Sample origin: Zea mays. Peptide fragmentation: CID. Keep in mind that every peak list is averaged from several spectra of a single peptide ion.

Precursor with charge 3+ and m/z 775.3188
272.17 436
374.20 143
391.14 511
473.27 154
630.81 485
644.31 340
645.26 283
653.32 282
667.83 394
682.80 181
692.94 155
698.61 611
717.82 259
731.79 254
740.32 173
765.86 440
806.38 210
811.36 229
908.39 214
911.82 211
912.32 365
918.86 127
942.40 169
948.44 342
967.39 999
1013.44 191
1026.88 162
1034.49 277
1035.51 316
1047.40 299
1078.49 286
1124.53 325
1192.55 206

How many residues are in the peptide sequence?
A total of 20 residues.

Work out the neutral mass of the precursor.
2322.935 Da. Working: subtract the proton mass 1.00728 from the m/z, then multiply by 3.

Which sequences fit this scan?
VMC[Carbamidomethyl]PTC[Carbamidomethyl]LC[Carbamidomethyl]TGMAMASEHDPR (99%)

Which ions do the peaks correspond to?
y2 at 272.17, b3 at 391.14, y17^3 at 645.26, y18^3 at 698.61, y13^2 at 731.79, y6 at 740.32, y7 at 811.36, y16^2 at 918.86, y8 at 942.40, y17^2 at 967.39, y9 at 1013.44, b18^2 at 1026.88, y18^2 at 1047.40